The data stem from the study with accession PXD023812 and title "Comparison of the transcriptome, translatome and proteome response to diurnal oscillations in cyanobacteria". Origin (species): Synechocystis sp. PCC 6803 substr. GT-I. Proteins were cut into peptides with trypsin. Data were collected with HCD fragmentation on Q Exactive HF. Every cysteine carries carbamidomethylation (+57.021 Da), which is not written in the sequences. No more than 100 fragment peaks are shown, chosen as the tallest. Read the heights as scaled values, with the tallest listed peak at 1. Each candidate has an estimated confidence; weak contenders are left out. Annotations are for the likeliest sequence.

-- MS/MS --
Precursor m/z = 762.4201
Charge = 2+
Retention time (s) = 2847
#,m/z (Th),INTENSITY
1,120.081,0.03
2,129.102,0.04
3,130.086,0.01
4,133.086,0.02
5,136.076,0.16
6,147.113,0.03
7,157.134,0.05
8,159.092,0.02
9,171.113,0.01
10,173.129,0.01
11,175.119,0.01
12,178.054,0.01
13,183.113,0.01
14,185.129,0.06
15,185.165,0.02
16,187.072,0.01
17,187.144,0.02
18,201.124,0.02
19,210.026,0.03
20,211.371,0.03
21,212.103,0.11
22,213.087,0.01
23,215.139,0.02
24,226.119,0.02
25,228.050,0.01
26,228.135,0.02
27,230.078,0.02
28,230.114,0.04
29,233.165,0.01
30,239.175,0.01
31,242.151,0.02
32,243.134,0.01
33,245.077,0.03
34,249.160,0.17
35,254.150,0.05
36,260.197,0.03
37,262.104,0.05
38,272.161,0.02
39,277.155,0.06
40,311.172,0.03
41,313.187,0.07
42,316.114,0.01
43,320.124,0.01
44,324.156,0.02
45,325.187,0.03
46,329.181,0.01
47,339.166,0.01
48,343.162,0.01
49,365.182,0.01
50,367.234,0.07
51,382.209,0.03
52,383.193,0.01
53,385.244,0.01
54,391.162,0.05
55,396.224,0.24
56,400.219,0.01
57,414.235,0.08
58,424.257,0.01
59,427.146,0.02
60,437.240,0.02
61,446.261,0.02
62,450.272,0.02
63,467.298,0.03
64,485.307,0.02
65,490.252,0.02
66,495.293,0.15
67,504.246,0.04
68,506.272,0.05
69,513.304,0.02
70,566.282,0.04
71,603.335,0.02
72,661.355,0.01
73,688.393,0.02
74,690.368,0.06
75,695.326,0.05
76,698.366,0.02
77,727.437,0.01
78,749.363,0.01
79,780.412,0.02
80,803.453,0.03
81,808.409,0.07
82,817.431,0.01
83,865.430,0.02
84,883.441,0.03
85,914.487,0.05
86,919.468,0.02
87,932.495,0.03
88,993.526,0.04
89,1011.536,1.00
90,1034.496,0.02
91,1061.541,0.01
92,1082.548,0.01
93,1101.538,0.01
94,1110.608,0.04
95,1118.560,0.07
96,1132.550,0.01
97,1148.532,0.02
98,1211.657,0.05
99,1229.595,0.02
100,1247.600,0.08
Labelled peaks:
ion	m/z
y1 +K	147.113
y4 +ELG	446.261
y6 +LE	688.393
y7 +E	817.431
y8 +P	914.487
y9 +P	1011.536
y9 2+	506.272
y10 +V	1110.608
y11 +T	1211.657
b2 +AL	185.129
b3 +Q	313.187
b4 +T	414.235
b5 +V	513.304
y1-H2O	129.102
y1-NH3	130.086
y9-H2O	993.526
y12-H2O 2+	661.355
b4-H2O	396.224
b5-H2O	495.293
a2	157.134
a5	485.307
internal LG	171.113
internal TV-CO	173.129
internal TV-H2O	183.113
internal TV	201.124
internal QT-H2O	212.103
internal EL-CO	215.139
internal QT	230.114
internal LQ	242.151
internal EL	243.134
internal QTV-H2O	311.172
internal PPE	324.156
internal QTV	329.181
internal PPEL	437.240
internal PPELE	566.282
internal PPELEE	695.326
ID: ALQTVPPELEELGK - high, 99%
PTMs: none
Calculated mass: 1522.8243 Da
Mass error: +0.9 ppm
Matched intensity: 57%
Cleavages seen: 9 of 13
Protein's organism: Synechocystis sp.
Precursor neutral mass: 1522.826 Da
Residues the ladder does not order: A1-L2, L9-E10, E11-G13